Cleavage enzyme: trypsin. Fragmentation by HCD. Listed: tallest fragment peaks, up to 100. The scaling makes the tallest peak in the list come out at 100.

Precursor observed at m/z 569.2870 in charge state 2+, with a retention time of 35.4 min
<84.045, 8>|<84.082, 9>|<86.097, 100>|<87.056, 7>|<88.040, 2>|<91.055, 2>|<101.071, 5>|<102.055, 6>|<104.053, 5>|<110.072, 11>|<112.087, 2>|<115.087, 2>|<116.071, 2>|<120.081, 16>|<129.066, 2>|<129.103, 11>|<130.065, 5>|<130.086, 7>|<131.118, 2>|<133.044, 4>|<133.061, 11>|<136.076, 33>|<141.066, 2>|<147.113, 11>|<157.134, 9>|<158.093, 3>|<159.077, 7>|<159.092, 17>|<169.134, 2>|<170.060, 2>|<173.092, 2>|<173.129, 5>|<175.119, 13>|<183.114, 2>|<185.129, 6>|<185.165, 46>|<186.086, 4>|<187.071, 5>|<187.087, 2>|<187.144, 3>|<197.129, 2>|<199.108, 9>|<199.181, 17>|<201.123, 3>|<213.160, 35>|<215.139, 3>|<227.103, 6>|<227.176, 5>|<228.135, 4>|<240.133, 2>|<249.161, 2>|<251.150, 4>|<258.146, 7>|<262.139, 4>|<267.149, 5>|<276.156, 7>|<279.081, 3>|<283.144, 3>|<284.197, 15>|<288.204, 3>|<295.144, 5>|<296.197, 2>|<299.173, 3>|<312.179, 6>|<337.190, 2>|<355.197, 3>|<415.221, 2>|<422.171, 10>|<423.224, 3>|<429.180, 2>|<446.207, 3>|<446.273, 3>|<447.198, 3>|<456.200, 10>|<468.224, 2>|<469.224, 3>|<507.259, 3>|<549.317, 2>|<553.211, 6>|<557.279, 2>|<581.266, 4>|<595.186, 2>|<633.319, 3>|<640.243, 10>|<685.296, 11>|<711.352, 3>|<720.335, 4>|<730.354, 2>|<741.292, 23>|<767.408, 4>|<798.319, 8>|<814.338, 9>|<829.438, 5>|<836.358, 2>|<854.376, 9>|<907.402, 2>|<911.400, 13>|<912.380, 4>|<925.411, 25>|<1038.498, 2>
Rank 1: VLALTSMC[Carbamidomethyl]DK [99%]
Mods: carbamidomethylation on C8
Share of listed intensity explained: 48%
Backbone bonds with an ion: 9 of 9
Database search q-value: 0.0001
Measured neutral mass: 1136.559 Da
Order taken from the database: none
Assignments: 86.097 L/I immonium | 185.165 a2 | 213.160 b2 | 925.411 y8 | 741.292 y6 | 284.197 b3 | 129.103 y1-18 | 147.113 y1 | 422.171 y3 | 640.243 y5 | 157.134 int. LA-28 | 854.376 y7 | 84.082 K-17 immonium | 130.086 y1-17 | 185.129 int. LA | 553.211 y4 | 104.053 M immonium | 262.139 y2 | 133.044 C(cam) immonium | 215.139 int. LT | 187.144 int. LT-28 | 197.129 int. LT-18 | 1038.498 y9 | 88.040 D immonium | 907.402 y8-18 | 836.358 y7-18